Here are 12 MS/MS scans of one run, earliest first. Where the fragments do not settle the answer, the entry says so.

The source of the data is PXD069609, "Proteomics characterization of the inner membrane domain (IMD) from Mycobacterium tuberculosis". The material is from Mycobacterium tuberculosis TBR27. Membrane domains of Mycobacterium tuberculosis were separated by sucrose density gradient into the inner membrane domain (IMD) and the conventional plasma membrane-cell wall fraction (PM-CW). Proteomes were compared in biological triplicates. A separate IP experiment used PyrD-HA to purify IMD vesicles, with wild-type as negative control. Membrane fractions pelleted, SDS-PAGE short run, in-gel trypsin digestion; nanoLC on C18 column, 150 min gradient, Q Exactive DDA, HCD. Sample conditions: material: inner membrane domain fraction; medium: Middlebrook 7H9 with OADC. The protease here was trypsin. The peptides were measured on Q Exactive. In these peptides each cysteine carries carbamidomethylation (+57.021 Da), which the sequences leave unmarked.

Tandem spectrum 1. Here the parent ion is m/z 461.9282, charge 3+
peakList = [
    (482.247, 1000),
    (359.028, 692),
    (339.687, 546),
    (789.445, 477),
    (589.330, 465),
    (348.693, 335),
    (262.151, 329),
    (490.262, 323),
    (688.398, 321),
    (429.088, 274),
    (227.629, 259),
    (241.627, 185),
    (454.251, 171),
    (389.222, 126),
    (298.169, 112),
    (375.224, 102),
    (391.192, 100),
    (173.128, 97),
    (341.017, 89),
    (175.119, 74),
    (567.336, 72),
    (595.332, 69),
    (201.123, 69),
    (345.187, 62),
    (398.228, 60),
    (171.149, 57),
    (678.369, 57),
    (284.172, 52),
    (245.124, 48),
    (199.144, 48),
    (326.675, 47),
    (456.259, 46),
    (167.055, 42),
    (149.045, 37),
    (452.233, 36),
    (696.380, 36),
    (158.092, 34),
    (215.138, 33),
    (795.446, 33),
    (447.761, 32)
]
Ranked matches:
1. RTSHITVVVESR (prob. 0.90)
Fragment annotation:
158.092 y1-NH3
171.149 internal VV-CO
173.128 internal TV-CO
175.119 y1
199.144 internal VV
201.123 internal TV
215.138 internal IT
241.627 b4++
245.124 y2-NH3
262.151 y2
298.169 b5++
339.687 b6-H2O++
345.187 b3
348.693 b6++
389.222 b7-H2O++
391.192 y3
398.228 b7++
447.761 b8++
454.251 a4
482.247 b4
490.262 y4
567.336 a5
589.330 y5
595.332 b5
678.369 b6-H2O
688.398 y6
696.380 b6
789.445 y7
795.446 b7

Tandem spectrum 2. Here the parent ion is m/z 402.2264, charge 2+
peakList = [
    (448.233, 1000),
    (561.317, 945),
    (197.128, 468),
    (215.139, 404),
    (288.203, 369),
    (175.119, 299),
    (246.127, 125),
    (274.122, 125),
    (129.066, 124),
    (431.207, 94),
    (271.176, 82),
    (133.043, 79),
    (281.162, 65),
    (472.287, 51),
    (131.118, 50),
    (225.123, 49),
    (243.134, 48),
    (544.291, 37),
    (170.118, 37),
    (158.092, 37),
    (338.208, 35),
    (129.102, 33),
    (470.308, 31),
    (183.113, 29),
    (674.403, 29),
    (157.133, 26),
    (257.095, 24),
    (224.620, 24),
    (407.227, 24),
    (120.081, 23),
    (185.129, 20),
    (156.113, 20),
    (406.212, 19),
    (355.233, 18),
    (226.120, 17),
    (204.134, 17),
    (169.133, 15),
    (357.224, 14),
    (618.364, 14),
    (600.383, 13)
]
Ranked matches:
1. QIIDTGR at M+1 (prob. 0.80)
Fragment annotation:
158.092 y1-NH3
175.119 y1
224.620 y4++
225.123 b2-NH3
281.162 y5++
338.208 b3-NH3
355.233 b3
431.207 y4-NH3
448.233 y4
544.291 y5-NH3
561.317 y5
674.403 y6

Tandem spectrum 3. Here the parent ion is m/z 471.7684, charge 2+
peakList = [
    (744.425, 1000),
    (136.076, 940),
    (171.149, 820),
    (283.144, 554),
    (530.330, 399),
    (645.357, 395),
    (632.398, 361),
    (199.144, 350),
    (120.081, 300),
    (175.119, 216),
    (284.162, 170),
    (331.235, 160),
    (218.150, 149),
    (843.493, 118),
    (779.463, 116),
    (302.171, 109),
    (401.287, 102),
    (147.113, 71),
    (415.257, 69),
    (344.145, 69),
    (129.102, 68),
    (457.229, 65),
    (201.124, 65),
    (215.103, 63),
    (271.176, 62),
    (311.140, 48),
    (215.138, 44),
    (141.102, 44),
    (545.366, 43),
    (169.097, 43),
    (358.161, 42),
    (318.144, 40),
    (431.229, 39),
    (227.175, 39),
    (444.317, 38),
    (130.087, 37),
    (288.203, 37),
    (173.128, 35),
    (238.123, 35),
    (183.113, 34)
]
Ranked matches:
1. YFSTILAK (prob. 0.98)
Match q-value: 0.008
Fragment annotation:
120.081 Imm-F
129.102 y1-H2O
130.087 y1-NH3
136.076 Imm-Y
147.113 y1
201.124 y2-NH3
218.150 y2
283.144 a2
284.162 internal STI-H2O
302.171 internal STI
311.140 b2
331.235 y3
415.257 internal STIL
444.317 y4
545.366 y5
632.398 y6
779.463 y7
Looks chimeric with: VVVDELIR, 2+, precursor 471.78. Ions: y1 175.119, b2 199.144, y2 288.203, y3 401.287, y4 530.330, y5 645.357, y6 744.425, y7 843.493

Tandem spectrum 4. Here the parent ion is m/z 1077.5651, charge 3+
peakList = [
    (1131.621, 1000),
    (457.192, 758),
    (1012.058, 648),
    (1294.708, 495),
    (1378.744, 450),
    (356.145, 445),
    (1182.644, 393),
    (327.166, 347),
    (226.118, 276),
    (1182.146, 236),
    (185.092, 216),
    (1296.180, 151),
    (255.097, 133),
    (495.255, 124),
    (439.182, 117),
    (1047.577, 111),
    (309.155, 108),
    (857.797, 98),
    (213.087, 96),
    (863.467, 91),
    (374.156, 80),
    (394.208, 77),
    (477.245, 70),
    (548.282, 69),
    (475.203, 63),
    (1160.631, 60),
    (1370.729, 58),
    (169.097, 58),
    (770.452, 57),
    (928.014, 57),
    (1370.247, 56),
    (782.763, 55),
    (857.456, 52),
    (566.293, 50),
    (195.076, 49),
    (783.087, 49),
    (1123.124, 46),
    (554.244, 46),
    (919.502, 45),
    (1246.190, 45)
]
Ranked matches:
1. [Acetyl]-TETTPAPQTPAAPAGPAQSFVLERPIQTVGR (prob. 0.90)
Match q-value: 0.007; Taxon: Mycobacterium tuberculosis
Fragment annotation:
169.097 internal PA
226.118 internal PQ
255.097 b2-H2O
309.155 internal PQT-H2O
327.166 internal PQT
356.145 b3-H2O
374.156 b3
394.208 internal PAPQ
457.192 b4-H2O
475.203 b4
495.255 internal PAPQT
554.244 b5-H2O
566.293 internal PQTPAA
770.452 y7
919.502 y17-NH3++
928.014 y17++
1012.058 y19++
1047.577 y20++
1131.621 y22++
1182.146 y23++
1182.644 y23++ M+1
1294.708 y25++
1378.744 y27++

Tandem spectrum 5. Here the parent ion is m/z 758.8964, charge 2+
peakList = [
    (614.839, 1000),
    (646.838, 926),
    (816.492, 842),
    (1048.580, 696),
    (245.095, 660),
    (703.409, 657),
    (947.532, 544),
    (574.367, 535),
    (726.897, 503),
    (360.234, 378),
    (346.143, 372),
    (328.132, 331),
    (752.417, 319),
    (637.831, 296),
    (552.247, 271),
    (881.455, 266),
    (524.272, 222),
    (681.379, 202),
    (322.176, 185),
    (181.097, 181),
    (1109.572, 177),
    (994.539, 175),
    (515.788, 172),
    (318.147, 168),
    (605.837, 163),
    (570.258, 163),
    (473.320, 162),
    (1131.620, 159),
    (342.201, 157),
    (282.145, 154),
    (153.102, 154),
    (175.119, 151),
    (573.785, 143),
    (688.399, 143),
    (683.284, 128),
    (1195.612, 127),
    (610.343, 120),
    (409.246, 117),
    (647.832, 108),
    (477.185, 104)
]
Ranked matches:
1. [Gln->pyro-Glu]-QLPM[Oxidation]TMLETIGRK (prob. 0.99)
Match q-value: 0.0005
Fragment annotation:
245.095 internal PM[Oxidation]
322.176 b3
328.132 internal PM[Oxidation]T-H2O
346.143 internal PM[Oxidation]T
360.234 y3
473.320 y4
477.185 internal PM[Oxidation]TM
515.788 y9-H2O++
552.247 b5-H2O
570.258 b5
574.367 y5
614.839 y11-CH4SO++
637.831 y11-H2O++
646.838 y11++
683.284 b6-H2O
703.409 y6
726.897 precursor-CH4SO++
816.492 y7
947.532 y8
1048.580 y9
1131.620 y10-CH4SO
1195.612 y10

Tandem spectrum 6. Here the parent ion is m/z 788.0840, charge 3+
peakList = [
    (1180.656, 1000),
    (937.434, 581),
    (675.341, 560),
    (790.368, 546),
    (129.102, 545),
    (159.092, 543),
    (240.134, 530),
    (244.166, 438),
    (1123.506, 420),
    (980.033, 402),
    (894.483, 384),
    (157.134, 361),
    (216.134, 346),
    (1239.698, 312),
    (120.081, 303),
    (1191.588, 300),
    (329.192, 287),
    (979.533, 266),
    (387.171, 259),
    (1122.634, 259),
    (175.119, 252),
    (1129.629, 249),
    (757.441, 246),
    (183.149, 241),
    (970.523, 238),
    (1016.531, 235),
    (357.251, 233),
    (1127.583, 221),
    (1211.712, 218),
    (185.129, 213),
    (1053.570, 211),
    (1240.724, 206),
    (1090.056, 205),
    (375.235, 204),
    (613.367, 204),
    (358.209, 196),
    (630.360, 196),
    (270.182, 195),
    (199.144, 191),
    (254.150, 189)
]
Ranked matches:
1. GTVM[Oxidation]GLSSFASKPIEEVIAANPK (prob. 0.90)
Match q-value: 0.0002; Taxon: Mycobacterium tuberculosis
Fragment annotation:
120.081 Imm-F
129.102 y1-H2O
240.134 b3-H2O
244.166 y2
358.209 y3
387.171 b4-H2O
613.367 y6
894.483 y17++
970.523 y9
979.533 y19++
980.033 y19++ M+1
1180.656 y11

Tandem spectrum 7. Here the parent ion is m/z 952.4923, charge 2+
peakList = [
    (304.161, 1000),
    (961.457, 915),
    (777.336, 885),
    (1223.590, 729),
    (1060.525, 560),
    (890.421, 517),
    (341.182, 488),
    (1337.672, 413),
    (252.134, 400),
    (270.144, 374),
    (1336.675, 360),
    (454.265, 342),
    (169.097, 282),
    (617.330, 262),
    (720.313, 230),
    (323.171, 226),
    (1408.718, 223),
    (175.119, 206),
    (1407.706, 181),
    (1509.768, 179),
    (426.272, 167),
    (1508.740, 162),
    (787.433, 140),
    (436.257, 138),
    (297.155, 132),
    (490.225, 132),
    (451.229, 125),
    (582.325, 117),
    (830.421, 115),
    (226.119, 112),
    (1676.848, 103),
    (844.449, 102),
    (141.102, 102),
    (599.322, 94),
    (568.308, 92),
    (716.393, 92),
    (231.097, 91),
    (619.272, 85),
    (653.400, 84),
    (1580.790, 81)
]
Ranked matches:
1. AGVPATALYVALGTEADER (prob. 0.99)
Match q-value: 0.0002; Taxon: Mycobacterium tuberculosis
Fragment annotation:
141.102 internal PA-CO
169.097 internal PA
175.119 y1
231.097 internal TE
252.134 internal PAT-H2O
270.144 internal PAT
304.161 y2
341.182 internal PATA
454.265 internal PATAL
490.225 y4
568.308 b7
617.330 internal PATALY
619.272 y5
720.313 y6
777.336 y7
830.421 y16-NH3++
844.449 b9
890.421 y8
961.457 y9
1060.525 y10
1223.590 y11
1336.675 y12
1337.672 y12 M+1
1407.706 y13
1408.718 y13 M+1
1676.848 y16

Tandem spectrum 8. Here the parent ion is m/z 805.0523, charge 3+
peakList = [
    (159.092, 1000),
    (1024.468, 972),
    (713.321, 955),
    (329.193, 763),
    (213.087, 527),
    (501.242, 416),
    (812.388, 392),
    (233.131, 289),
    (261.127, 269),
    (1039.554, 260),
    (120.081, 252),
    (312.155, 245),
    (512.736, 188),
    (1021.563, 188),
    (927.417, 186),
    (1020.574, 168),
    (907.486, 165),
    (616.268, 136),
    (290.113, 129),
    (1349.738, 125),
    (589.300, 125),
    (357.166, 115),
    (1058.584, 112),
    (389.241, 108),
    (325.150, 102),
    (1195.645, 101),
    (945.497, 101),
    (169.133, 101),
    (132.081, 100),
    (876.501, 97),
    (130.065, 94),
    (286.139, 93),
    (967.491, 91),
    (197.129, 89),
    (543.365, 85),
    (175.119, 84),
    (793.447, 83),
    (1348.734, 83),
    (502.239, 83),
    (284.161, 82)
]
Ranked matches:
1. GLDANTQATIFAWPDVPDGDGPR (prob. 0.90)
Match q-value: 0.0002
Fragment annotation:
120.081 Imm-F
159.092 Imm-W
169.133 internal VP-CO
175.119 y1
197.129 internal VP
213.087 internal PD
286.139 b3
312.155 internal PDV
329.193 y3
501.242 y5
502.239 internal FAWP
512.736 y10++
616.268 y6
713.321 y7
812.388 y8
927.417 y9
967.491 b10-H2O
1024.468 y10

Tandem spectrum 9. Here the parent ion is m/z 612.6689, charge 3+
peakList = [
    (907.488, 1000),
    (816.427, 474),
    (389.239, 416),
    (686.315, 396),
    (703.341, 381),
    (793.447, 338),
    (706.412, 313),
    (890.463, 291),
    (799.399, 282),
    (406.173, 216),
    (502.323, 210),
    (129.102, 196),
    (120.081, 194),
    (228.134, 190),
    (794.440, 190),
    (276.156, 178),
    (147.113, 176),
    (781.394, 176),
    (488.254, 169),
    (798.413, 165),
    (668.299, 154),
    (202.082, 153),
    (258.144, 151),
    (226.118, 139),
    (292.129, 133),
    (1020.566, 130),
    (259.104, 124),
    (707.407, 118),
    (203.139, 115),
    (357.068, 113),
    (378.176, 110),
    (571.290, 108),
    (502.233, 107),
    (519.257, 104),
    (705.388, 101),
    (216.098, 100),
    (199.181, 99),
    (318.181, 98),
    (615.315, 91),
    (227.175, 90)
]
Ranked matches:
1. DKMLTNLINSGFILEK (prob. 0.99)
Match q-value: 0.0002; Taxon: Mycobacterium tuberculosis
Fragment annotation:
120.081 Imm-F
129.102 y1-H2O
147.113 y1
199.181 internal LI-CO
202.082 internal NS
216.098 internal TN
226.118 b2-H2O
227.175 internal LI
228.134 internal NL
258.144 y2-H2O
259.104 internal NSG
276.156 y2
292.129 internal SGF
318.181 internal GFI
389.239 y3
406.173 internal NSGF
488.254 b4
502.323 y4
571.290 b5-H2O
686.315 b6-NH3
703.341 b6
706.412 y6
707.407 y6 M+1
793.447 y7
794.440 y7 M+1
798.413 b7-H2O
799.399 b7-NH3
816.427 b7
890.463 y8-NH3
907.488 y8
1020.566 y9

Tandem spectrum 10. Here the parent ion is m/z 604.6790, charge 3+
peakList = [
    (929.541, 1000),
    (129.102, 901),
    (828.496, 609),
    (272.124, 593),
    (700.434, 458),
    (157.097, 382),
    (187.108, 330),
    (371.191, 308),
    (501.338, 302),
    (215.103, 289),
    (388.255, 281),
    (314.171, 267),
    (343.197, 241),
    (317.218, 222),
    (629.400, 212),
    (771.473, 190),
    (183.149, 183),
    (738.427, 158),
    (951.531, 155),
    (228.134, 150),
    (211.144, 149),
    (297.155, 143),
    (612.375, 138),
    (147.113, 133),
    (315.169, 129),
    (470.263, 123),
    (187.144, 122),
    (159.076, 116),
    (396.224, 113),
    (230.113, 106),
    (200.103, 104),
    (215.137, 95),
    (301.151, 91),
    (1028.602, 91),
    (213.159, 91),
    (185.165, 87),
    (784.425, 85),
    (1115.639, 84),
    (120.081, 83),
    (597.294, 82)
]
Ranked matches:
1. GVDVVLNSVTGAAQLAGLK (prob. 0.99)
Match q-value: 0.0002; Taxon: Mycobacterium tuberculosis
Fragment annotation:
129.102 a2
147.113 y1
157.097 b2
159.076 internal TG
185.165 internal VL-CO
187.108 internal SV
200.103 internal AQ
213.159 internal VL
215.103 internal VD
228.134 internal LN
230.113 internal TGA
272.124 b3
297.155 internal LNS-H2O
301.151 internal NSV
314.171 internal VDV
315.169 internal LNS
317.218 y3
343.197 a4
371.191 b4
388.255 y4
470.263 b5
501.338 y5
612.375 y6-NH3
629.400 y6
700.434 y7
771.473 y8
784.425 b8
828.496 y9
929.541 y10
1028.602 y11
1115.639 y12

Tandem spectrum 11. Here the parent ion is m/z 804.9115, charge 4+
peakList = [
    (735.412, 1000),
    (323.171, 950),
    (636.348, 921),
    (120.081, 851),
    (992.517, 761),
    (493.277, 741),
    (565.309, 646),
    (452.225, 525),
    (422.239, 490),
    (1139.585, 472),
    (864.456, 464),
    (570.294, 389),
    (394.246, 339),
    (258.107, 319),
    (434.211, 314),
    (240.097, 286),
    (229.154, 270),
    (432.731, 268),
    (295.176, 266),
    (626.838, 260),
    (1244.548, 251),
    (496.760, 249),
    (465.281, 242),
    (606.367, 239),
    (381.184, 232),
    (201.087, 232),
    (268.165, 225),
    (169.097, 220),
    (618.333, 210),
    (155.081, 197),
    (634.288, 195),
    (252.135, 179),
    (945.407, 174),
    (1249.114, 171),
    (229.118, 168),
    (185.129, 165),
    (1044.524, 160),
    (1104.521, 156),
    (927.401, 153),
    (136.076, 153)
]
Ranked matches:
1. AAHTAIAVEQFLAEVYATQHAGSEPGPAVAIP (prob. 0.90)
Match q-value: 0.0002; Taxon: Mycobacterium tuberculosis
Fragment annotation:
120.081 Imm-F
136.076 Imm-Y
155.081 internal PG
169.097 internal PA
185.129 internal AI
201.087 internal AE
229.118 internal VE
229.154 y2
240.097 internal EQ-H2O
252.135 internal PGP
258.107 internal EQ
268.165 internal PAV
323.171 internal PGPA
381.184 b4
422.239 internal PGPAV
432.731 b9++
434.211 b5-H2O
452.225 b5
493.277 internal PGPAVA
496.760 b10++
565.309 b6
570.294 b11++
618.333 b7-H2O
626.838 b12++
636.348 b7
735.412 b8
864.456 b9
992.517 b10
1139.585 b11

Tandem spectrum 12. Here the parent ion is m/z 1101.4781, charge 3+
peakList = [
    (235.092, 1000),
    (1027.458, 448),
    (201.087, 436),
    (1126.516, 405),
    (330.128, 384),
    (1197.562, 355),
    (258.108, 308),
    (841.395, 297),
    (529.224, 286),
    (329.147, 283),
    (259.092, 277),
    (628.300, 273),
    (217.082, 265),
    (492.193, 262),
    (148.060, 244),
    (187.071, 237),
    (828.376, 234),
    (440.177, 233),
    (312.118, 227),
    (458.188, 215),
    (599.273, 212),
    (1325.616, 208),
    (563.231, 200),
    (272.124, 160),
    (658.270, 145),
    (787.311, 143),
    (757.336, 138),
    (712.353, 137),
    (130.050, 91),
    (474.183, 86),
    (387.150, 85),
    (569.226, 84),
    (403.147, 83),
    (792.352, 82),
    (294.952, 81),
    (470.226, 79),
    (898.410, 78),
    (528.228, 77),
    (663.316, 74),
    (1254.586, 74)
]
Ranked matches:
1. APTAEELEGEVAGAEEAEEAAVEAGEAEAAGESE (prob. 0.90)
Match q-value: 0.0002; Taxon: Mycobacterium tuberculosis
Fragment annotation:
130.050 y1-H2O
148.060 y1
187.071 internal EG
201.087 internal AE
217.082 y2-H2O
235.092 y2
258.108 internal GAE
259.092 internal EE
272.124 internal EAA
312.118 internal AEE-H2O
329.147 internal AGAE
330.128 internal AEE
387.150 internal GAEE
403.147 y4-H2O
470.226 b5
474.183 y5-H2O
492.193 y5
528.228 internal PTAEE
563.231 y6
599.273 b6
712.353 b7
841.395 b8
898.410 b9
1027.458 b10
1126.516 b11
1197.562 b12
1254.586 b13
1325.616 b14